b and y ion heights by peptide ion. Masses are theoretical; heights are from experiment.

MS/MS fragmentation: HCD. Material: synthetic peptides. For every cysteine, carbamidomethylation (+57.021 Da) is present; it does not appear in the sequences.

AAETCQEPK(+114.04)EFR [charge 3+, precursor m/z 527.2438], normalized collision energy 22
> 143.081: 40 = b2
> 175.119: 2 = y1
> 272.124: 9 = b3
> 322.187: 8 = y2
> 347.188: 1 = y4^2
> 373.172: 4 = b4
> 395.714: 50 = y5^2
> 451.230: 13 = y3
> 460.235: 4 = y6^2
> 524.265: 5 = y7^2
> 533.202: 2 = b5
> 604.280: 23 = y8^2
> 654.804: 59 = y9^2
> 661.261: 4 = b6
> 693.368: 2 = y4
> 719.325: 100 = y10^2
> 754.844: 30 = y11^2
> 790.304: 4 = b7
> 790.421: 27 = y5
> 919.463: 6 = y6
> 1047.522: 4 = y7

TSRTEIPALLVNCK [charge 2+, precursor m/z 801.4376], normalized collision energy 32
> 147.113: 20 = y1
> 307.143: 100 = y2
> 345.188: 10 = b3
> 393.211: 5 = b7^2
> 421.186: 100 = y3
> 428.730: 20 = b8^2
> 485.272: 45 = b9^2
> 520.255: 50 = y4
> 541.814: 20 = b10^2
> 575.278: 40 = b5
> 633.339: 30 = y5
> 688.362: 55 = b6
> 728.385: 5 = b13^2
> 746.423: 10 = y6
> 785.415: 5 = b7
> 856.452: 45 = b8
> 914.513: 35 = y8
> 969.536: 90 = b9
> 1027.597: 5 = y9
> 1082.620: 65 = b10
> 1181.689: 55 = b11
> 1295.732: 30 = b12

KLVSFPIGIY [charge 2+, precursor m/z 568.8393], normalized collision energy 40
> 182.081: 100 = y1
> 242.186: 4 = b2
> 295.165: 8 = y2
> 336.708: 9 = b6^2
> 341.255: 15 = b3
> 421.760: 2 = b8^2
> 428.287: 5 = b4
> 562.324: 5 = y5
> 575.355: 74 = b5
> 672.408: 7 = b6
> 785.492: 5 = b7
> 842.513: 34 = b8
> 955.598: 5 = b9

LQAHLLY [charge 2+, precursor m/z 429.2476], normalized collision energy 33
> 182.081: 80 = y1
> 225.627: 5 = b4^2
> 242.150: 17 = b2
> 282.169: 5 = b5^2
> 295.165: 13 = y2
> 313.187: 5 = b3
> 450.246: 100 = b4
> 545.308: 18 = y4
> 563.330: 70 = b5
> 616.345: 11 = y5
> 676.414: 11 = b6
> 744.404: 8 = y6

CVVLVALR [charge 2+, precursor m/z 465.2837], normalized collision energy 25
> 175.119: 2 = y1
> 260.106: 43 = b2
> 288.203: 2 = y2
> 359.175: 18 = b3
> 359.240: 12 = y3
> 458.309: 24 = y4
> 472.259: 4 = b4
> 571.393: 43 = y5
> 670.461: 100 = y6
> 769.529: 4 = y7

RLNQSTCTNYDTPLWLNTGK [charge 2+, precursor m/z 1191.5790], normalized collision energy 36
> 147.113: 13 = y1
> 204.134: 38 = y2
> 270.192: 3 = b2
> 305.182: 56 = y3
> 384.235: 4 = b3
> 419.225: 59 = y4
> 512.294: 10 = b4
> 532.309: 39 = y5
> 599.326: 5 = b5
> 619.783: 18 = b10^2
> 677.296: 4 = b11^2
> 700.374: 19 = b6
> 718.388: 29 = y6
> 727.820: 13 = b12^2
> 776.346: 7 = b13^2
> 860.404: 12 = b7
> 925.928: 6 = b15^2
> 928.525: 10 = y8
> 961.452: 14 = b8
> 982.470: 3 = b16^2
> 1029.573: 7 = y9
> 1075.495: 25 = b9
> 1238.558: 14 = b10
> 1353.585: 100 = b11
> 1454.633: 38 = b12
> 1664.770: 20 = b14
> 1682.784: 3 = y14

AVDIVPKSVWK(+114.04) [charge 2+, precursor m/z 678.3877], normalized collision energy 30
> 171.113: 14 = b2
> 261.156: 22 = y1
> 286.140: 53 = b3
> 399.224: 35 = b4
> 429.745: 3 = y6^2
> 447.235: 20 = y2
> 479.279: 2 = y7^2
> 498.292: 7 = b5
> 546.303: 3 = y3
> 593.335: 2 = y9^2
> 633.336: 5 = y4
> 761.430: 3 = y5
> 810.472: 2 = b8
> 858.483: 100 = y6
> 909.540: 3 = b9
> 957.552: 27 = y7
> 1070.636: 6 = y8
> 1095.620: 2 = b10
> 1185.663: 18 = y9

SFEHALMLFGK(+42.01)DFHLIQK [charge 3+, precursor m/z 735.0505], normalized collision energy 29
> 147.113: 65 = y1
> 235.108: 26 = b2
> 275.171: 66 = y2
> 388.255: 35 = y3
> 393.237: 18 = y6^2
> 501.209: 59 = b4
> 501.340: 21 = y4
> 564.314: 60 = y9^2
> 572.246: 82 = b5
> 637.848: 50 = y10^2
> 685.330: 63 = b6
> 694.390: 25 = y11^2
> 759.911: 25 = y12^2
> 785.467: 22 = y6
> 816.371: 88 = b7
> 900.494: 84 = y7
> 908.448: 96 = b15^2
> 920.501: 68 = y15^2
> 929.455: 100 = b8
> 964.990: 29 = b16^2
> 985.022: 32 = y16^2
> 1029.019: 60 = b17^2
> 1127.621: 90 = y9
> 1274.689: 65 = y10

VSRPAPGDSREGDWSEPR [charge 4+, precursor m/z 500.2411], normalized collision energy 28
> 175.119: 6 = y1
> 187.108: 3 = b2
> 244.627: 2 = y4^2
> 256.153: 9 = b5^2
> 272.172: 58 = y2
> 304.679: 3 = b6^2
> 333.190: 4 = b7^2
> 337.666: 2 = y5^2
> 343.209: 5 = b3
> 390.704: 2 = b8^2
> 401.214: 10 = y3
> 442.213: 2 = b13^3
> 488.246: 36 = y4
> 496.555: 47 = y13^3
> 511.299: 67 = b5
> 604.619: 17 = y16^3
> 609.779: 48 = y10^2
> 633.630: 100 = y17^3
> 662.816: 60 = b13^2
> 665.373: 3 = b7
> 667.292: 17 = y11^2
> 674.326: 11 = y5
> 695.803: 52 = y12^2
> 744.329: 32 = y13^2
> 755.855: 17 = b14^2
> 780.400: 9 = b8
> 799.371: 6 = b15^2
> 828.374: 5 = y15^2

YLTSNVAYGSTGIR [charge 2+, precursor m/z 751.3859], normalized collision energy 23
> 175.119: 5 = y1
> 277.155: 29 = b2
> 345.224: 4 = y3
> 378.202: 13 = b3
> 446.272: 5 = y4
> 465.234: 3 = b4
> 519.272: 2 = y10^2
> 533.304: 7 = y5
> 579.277: 7 = b5
> 590.326: 41 = y6
> 613.312: 21 = y12^2
> 669.854: 5 = y13^2
> 678.346: 22 = b6
> 749.383: 10 = b7
> 753.389: 46 = y7
> 824.426: 100 = y8
> 912.446: 6 = b8
> 923.495: 21 = y9
> 969.468: 1 = b9
> 1037.537: 15 = y10
> 1124.569: 21 = y11
> 1225.617: 36 = y12